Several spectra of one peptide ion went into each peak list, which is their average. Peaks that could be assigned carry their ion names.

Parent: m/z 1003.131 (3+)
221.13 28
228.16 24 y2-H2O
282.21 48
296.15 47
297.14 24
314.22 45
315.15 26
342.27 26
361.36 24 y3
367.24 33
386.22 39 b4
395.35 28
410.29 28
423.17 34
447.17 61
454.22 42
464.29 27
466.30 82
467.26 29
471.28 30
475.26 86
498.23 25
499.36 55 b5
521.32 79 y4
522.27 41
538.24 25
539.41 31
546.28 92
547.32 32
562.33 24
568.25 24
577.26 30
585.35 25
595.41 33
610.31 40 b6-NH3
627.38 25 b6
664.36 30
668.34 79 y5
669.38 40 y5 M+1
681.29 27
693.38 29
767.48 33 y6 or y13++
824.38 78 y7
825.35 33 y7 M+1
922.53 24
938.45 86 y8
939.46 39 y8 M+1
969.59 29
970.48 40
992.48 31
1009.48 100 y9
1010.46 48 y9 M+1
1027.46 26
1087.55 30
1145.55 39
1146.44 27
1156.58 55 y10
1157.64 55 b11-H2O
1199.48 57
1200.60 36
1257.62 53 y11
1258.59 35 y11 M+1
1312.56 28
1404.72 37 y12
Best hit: AAENLQSLQGYDPSEFTFANGVFC(+57.02)DVK
Match probability: 99%
Other possibilities: none
Molecular formula: C133H195N33O45S | Theoretical neutral mass: 3006.3706 Da | Share of listed intensity explained: 40% | Organism: Escherichia coli

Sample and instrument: Species of origin: Escherichia coli. Fragmentation used: HCD. MS2 resolution: low (0.5 m/z tolerance).